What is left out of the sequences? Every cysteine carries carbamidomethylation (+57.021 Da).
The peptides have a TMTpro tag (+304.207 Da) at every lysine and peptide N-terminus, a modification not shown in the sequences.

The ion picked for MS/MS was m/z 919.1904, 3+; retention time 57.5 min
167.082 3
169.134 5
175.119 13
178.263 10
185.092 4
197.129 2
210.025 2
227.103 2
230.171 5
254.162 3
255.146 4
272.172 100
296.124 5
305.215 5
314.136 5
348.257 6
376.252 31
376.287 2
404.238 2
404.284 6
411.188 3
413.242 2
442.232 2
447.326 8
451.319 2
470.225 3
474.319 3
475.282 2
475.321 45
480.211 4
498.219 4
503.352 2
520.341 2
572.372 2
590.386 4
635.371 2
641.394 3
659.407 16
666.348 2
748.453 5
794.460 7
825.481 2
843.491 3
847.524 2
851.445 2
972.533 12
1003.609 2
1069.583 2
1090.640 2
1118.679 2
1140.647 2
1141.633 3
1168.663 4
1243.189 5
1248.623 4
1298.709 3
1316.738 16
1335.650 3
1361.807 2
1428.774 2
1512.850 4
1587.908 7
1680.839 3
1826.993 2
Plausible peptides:
1. AVPSPSEPVPESGVVSIKDPR - confident, 99%
Elemental formula: C110[13C]14H205N27[15N]4O38
Monoisotopic mass: 2754.5413 Da
Mass error: +2.9 ppm
Backbone bonds with an ion: 12 of 20
Source protein: Microtubule-associated protein (Map4, A0A0G2JFH2)
Labelled peaks: 167.082: int(PS-H2O), 169.134: int(VP-CO), 175.119: y1, 185.092: int(PS), 197.129: int(VP), 227.103: int(EP), 254.162: y2-H2O, 255.146: y2-NH3, 272.172: y2, 296.124: int(PSE-H2O), 305.215: tag ion, 314.136: int(PSE), 348.257: a1, 376.252: b1, 411.188: int(PSEP), 447.326: a2, 470.225: int(PESGV), 475.321: b2, 498.219: int(PSPSE), 572.372: b3, 641.394: b4-H2O, 659.407: b4, 748.453: int(SIKD), 794.460: y12²⁺, 825.481: b6-H2O, 843.491: b6, 972.533: b7, 1069.583: b8, 1118.679: y7, 1168.663: b9, 1361.807: y10, 1587.908: y12

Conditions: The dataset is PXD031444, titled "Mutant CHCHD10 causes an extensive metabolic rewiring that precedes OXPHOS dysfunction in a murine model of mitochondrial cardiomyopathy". The specimen is from Mus musculus. Conditions of this sample: material: heart. Digestion of the proteins employed trypsin. The spectra come from Orbitrap Fusion Lumos, and fragmentation was by HCD.